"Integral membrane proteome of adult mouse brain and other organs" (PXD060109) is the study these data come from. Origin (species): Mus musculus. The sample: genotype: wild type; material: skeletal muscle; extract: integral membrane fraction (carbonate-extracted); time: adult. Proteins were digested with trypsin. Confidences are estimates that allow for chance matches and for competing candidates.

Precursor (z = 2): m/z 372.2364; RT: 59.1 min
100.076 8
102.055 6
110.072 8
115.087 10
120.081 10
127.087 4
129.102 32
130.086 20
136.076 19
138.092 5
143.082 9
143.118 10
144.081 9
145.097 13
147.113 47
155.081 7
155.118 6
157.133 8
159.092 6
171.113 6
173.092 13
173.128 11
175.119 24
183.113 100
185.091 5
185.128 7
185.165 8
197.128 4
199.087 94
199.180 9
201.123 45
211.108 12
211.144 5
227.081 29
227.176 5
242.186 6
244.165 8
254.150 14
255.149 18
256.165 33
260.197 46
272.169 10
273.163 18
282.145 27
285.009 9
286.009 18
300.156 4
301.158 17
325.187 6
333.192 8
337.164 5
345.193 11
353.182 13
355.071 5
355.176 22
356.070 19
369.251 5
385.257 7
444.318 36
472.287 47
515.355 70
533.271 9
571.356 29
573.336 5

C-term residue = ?
K, that is, lysine.

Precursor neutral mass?
Subtract 1.00728 from the m/z and multiply the result by 2: 742.458 Da.

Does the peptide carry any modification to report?
No, there is none to report.

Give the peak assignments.
y1 = 147.11; y2 = 260.20; y4 = 444.32; y5 = 515.36; b3 = 300.16; y1-H2O = 129.10; y1-NH3 = 130.09; y2-H2O = 242.19; b2-H2O = 211.11; b3-H2O = 282.15; b4-H2O = 353.18; a1 = 102.06; a2 = 201.12; internal AAL = 256.17; internal AALL = 369.25

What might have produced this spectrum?
EVAALLK (0.90)